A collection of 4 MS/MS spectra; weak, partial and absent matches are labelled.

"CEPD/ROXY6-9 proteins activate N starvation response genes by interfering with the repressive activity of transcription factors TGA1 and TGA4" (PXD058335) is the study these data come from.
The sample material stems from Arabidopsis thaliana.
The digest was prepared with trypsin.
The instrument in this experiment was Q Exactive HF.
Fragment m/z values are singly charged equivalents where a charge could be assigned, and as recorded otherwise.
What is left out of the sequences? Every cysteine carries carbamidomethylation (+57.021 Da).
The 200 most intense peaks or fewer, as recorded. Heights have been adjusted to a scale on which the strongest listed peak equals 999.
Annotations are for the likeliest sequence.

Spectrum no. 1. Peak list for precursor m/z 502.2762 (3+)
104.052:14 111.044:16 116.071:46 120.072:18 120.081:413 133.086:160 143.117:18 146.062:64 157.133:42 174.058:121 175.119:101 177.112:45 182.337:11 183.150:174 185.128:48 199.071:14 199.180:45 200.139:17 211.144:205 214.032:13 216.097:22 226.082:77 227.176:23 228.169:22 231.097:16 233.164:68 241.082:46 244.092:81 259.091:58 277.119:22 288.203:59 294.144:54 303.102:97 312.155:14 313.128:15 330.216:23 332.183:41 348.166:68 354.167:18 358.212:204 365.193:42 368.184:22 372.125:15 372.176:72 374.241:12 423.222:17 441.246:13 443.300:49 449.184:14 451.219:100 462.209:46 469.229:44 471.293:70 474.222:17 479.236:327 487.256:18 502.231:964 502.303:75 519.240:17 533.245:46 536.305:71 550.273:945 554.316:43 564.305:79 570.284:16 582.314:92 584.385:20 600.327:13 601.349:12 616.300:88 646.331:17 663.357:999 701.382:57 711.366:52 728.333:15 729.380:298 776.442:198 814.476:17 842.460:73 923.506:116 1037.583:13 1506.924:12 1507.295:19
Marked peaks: 120.081 imm(F) | 157.133 int LA-CO | 175.119 y(1) | 183.150 int LP-CO | 185.128 int LA | 199.180 int IL-CO | 211.144 int LP | 227.176 int IL | 231.097 a(2) | 241.082 b(2)-H2O | 259.091 b(2) | 332.183 y(5)²⁺ | 348.166 y(2)-NH3 | 354.167 b(3)-H2O | 358.212 int PLF | 365.193 y(2) | 372.176 b(3) | 374.241 int LFI | 451.219 b(4)-H2O | 462.209 y(3)-NH3 | 469.229 b(4) | 471.293 int LPLF | 479.236 y(3) | 533.245 y(4)-NH3 | 550.273 y(4) | 554.316 a(5) | 564.305 b(5)-H2O | 582.314 b(5) | 646.331 y(5)-NH3 | 663.357 y(5) | 701.382 a(6) | 711.366 b(6)-H2O | 729.380 b(6) | 776.442 y(6) | 842.460 b(7) | 923.506 y(7)
Best match: EELPLFILANW[+3.9949]R (probable)
Share of listed intensity explained: 67%

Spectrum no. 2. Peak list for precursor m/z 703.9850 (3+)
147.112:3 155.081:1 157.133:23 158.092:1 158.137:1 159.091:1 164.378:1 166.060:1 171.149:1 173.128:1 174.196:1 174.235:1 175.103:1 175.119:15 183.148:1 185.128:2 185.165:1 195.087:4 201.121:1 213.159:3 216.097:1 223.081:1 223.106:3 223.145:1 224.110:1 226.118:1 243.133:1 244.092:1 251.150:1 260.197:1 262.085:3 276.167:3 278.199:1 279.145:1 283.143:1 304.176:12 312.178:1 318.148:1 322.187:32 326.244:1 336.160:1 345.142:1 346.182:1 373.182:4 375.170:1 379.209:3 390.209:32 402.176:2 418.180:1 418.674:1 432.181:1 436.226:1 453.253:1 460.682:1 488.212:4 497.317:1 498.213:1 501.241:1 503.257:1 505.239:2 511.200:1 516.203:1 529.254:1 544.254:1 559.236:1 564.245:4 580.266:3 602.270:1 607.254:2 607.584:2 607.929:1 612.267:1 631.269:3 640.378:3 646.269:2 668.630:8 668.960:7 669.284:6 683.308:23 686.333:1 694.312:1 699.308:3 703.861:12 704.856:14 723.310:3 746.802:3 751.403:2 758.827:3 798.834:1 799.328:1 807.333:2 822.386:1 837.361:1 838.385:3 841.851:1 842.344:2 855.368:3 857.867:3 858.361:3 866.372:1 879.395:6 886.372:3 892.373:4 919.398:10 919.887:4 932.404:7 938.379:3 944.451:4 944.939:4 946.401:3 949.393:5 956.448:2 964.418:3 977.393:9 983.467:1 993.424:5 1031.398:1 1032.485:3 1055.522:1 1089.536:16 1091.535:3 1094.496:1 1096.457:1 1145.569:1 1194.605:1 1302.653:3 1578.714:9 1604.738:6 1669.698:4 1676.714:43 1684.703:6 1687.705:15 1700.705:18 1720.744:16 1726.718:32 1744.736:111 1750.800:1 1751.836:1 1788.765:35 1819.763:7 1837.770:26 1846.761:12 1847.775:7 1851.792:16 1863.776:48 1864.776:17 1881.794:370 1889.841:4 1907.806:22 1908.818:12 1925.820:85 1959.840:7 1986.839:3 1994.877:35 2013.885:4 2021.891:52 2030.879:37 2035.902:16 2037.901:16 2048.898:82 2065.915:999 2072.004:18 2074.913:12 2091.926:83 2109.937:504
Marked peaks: 157.133 a(2) | 158.092 y(1)-NH3 | 158.137 a(2) isotope | 175.119 y(1) | 185.128 b(2) | 276.167 y(2) | 304.176 b(3)-H2O | 322.187 b(3) | 373.182 y(3)-NH3 | 379.209 b(4) | 390.209 y(3) | 436.226 b(5) | 564.245 y(10)²⁺ | 857.867 y(16)-NH3²⁺ | 858.361 y(16)-NH3²⁺ isotope | 866.372 y(16)²⁺ | 886.372 y(17)-NH3²⁺ | 983.467 b(10) | 1720.744 b(17) | 1788.765 y(17) | 1907.806 y(18)-H2O | 1908.818 y(18)-H2O isotope | 1925.820 y(18) | 2021.891 y(19)-NH3 | 2109.937 precursor
Best match: AIHGGNFQGTPIGVSMDNTR + a calcium ion in place of two protons (+37.947 Da) (site open) (possible)

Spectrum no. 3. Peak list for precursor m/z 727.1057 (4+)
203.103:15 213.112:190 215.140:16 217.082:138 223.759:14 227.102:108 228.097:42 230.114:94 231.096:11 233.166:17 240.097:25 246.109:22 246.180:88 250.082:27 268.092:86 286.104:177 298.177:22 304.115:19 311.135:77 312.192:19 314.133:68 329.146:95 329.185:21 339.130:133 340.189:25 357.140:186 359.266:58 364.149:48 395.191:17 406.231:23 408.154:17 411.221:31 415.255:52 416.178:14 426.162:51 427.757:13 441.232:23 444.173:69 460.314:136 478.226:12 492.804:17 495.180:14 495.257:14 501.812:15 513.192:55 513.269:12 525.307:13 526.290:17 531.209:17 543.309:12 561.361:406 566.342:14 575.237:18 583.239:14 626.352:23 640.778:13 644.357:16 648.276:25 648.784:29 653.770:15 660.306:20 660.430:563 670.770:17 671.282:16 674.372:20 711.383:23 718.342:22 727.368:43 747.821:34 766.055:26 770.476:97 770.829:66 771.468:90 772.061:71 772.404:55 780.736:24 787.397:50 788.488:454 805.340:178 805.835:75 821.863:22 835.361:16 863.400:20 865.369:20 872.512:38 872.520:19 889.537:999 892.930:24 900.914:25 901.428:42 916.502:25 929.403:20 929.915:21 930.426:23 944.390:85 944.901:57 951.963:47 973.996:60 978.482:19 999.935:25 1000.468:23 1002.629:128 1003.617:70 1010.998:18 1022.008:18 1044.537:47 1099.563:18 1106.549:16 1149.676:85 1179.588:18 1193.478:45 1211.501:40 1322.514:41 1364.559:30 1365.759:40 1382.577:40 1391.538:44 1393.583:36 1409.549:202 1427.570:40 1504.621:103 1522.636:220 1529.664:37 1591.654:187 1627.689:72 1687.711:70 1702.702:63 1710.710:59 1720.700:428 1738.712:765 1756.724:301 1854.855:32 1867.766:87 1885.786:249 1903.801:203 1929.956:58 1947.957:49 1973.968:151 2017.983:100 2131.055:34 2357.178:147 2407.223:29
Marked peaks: 203.103 int TT | 215.140 int LT | 217.082 b(2) | 227.102 int PE | 228.097 int SSA-H2O | 230.114 int TQ | 246.109 int SSA | 246.180 y(2) | 286.104 b(3)-H2O | 304.115 b(3) | 314.133 int SPE | 340.189 int PEL | 357.140 b(4)-H2O | 359.266 y(3) | 364.149 int SEF | 411.221 int PELA | 415.255 int VTTL | 444.173 b(5)-H2O | 460.314 y(4) | 492.804 y(9)-H2O²⁺ | 501.812 y(9)²⁺ | 531.209 b(6)-H2O | 561.361 y(5) | 566.342 y(10)-H2O²⁺ | 660.430 y(6) | 674.372 y(12)-H2O²⁺ | 770.476 y(7)-H2O | 771.468 y(7)-NH3 | 788.488 y(7) | 872.512 y(8)-NH3 | 889.537 y(8) | 973.996 y(17)²⁺ | 1002.629 y(9) | 1149.676 y(10) | 1193.478 b(12)-H2O | 1211.501 b(12) | 1322.514 b(13)-H2O | 1365.759 y(12) | 1409.549 b(14)-H2O | 1427.570 b(14) | 1522.636 b(15)-H2O | 1627.689 b(16) | 1738.712 b(17)-H2O | 1756.724 b(17) | 1885.786 b(18)-H2O | 1903.801 b(18) | 1929.956 y(17)-NH3 | 2357.178 y(21)
Best match: ESSASSPELATEESISEFLTQVTTLVK plus a sodium ion in place of a proton (+21.982 Da), site not determined (probable)

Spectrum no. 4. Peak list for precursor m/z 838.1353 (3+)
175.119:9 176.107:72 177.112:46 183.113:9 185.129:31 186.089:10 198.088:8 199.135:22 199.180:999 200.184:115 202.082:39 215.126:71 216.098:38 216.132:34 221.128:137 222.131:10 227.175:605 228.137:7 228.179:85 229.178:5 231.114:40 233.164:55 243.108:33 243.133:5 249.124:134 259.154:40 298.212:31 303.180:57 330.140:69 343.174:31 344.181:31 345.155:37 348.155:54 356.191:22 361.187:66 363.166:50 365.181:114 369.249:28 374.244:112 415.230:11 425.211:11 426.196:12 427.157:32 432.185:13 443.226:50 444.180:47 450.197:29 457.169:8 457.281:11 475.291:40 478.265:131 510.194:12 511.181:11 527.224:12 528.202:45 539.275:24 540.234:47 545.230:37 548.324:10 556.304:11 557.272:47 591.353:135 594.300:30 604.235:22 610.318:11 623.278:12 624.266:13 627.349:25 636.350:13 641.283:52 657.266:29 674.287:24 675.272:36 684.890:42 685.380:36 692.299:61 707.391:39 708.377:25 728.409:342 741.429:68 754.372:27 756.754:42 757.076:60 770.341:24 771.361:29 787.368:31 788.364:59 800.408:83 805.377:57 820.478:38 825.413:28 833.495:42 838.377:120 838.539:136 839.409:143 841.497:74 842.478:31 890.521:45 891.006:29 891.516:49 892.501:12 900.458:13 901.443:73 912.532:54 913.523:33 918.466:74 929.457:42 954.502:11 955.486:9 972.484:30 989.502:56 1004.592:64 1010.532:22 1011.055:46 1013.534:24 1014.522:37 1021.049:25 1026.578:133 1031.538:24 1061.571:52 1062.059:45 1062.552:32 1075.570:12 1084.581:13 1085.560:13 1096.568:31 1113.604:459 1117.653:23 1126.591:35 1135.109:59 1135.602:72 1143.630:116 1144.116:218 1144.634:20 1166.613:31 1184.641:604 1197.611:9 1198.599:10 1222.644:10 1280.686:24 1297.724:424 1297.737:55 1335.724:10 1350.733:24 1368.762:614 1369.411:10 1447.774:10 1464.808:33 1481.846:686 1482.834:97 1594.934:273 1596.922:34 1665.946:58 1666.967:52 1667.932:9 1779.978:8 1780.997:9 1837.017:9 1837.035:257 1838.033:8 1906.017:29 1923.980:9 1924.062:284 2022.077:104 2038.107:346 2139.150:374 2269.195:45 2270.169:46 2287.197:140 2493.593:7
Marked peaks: 185.129 int AI | 186.089 int NA | 198.088 int TN-H2O | 199.180 a(2) | 200.184 a(2) isotope | 202.082 int NS | 216.098 int TN | 221.128 int FT-CO | 222.131 int FT-CO isotope | 227.175 b(2) | 228.179 b(2) isotope | 231.114 int FT-H2O | 243.108 int GNA | 249.124 int FT | 298.212 int AIL | 330.140 int SGNA | 345.155 int FTN-H2O | 348.155 y(2)-NH3 | 356.191 y(5)-NH3²⁺ | 363.166 int FTN | 365.181 y(2) | 369.249 int AILA | 374.244 b(3) | 450.197 int FTNS | 457.281 b(4)-H2O | 475.291 b(4) | 478.265 y(3) | 591.353 y(4) | 684.890 y(12)²⁺ | 728.409 y(5) | 741.429 y(13)²⁺ | 833.495 y(15)²⁺ | 841.497 y(6) | 900.458 b(9)-H2O | 901.443 b(9)-NH3 | 912.532 y(7) | 918.466 b(9) | 1013.534 b(10)-H2O | 1014.522 b(10)-NH3 | 1026.578 y(8) | 1061.571 y(20)-NH3²⁺ | 1096.568 y(9)-NH3 | 1113.604 y(9) | 1135.109 y(21)-NH3²⁺ | 1135.602 y(21)-NH3²⁺ isotope | 1184.641 y(10) | 1297.724 y(11) | 1368.762 y(12) | 1464.808 y(13)-NH3 | 1481.846 y(13) | 1594.934 y(14) | 1837.035 y(17) | 1838.033 y(17) isotope | 1924.062 y(18) | 2038.107 y(19) | 2139.150 y(20) | 2269.195 y(21)-NH3
Best match: LIFTNSGNAILALASNAIHLLW[+31.9898]K (probable)
Share of listed intensity explained: 68%